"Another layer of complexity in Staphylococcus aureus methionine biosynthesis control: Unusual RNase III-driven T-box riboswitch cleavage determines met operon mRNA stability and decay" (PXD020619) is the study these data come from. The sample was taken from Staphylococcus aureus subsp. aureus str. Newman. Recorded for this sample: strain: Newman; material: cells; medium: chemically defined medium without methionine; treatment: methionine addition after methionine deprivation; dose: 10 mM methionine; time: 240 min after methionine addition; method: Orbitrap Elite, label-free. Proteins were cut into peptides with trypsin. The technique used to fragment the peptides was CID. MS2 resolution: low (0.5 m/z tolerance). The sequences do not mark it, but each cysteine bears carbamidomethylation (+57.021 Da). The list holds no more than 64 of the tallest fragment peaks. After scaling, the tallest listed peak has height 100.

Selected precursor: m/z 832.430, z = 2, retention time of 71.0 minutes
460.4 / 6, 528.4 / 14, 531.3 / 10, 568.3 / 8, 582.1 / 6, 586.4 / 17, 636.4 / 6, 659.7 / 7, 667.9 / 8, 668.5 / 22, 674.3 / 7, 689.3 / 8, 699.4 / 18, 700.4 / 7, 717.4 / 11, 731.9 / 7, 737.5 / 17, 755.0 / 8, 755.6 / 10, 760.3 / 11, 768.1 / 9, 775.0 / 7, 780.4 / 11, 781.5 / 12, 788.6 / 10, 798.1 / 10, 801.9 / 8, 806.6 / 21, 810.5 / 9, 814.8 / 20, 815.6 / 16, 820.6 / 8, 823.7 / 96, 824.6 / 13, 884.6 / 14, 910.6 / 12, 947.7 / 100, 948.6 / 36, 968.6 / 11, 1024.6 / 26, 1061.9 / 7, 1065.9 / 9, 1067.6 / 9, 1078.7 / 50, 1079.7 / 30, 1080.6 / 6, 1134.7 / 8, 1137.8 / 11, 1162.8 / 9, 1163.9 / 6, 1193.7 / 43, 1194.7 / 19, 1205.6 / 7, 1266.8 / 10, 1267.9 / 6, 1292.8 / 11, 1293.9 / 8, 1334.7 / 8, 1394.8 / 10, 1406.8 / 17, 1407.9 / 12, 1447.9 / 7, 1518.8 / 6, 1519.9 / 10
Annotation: 636.4 [y5]; 737.5 [y6 +T]; 947.7 [y8 +PI]; 1078.7 [y9 +M]; 1193.7 [y10 +D]; 1292.8 [y11 +V]; 1406.8 [y12 +N]; 768.1 [y13++ +K]; 586.4 [b5]; 717.4 [b6 +M]; 568.3 [b5-H2O]; 699.4 [b6-H2O]; 910.6 [b8-NH3]; 689.3 [a6]; 823.7 [precursor-H2O++]; 948.6 [y8 isotope]; 1079.7 [y9 isotope]; 1194.7 [y10 isotope]; 1293.9 [y11 isotope]; 1407.9 [y12 isotope]
First choice: EKNVDMPITNALYR
How sure: very high
Formula: C72H118N20O23S; Theoretical neutral mass: 1662.8399 Da; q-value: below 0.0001; Protein match: Glycerol-3-phosphate dehydrogenase [NAD(P)+] (gpsA, A6QH23); Position in protein: 296-309; Organism: Staphylococcus aureus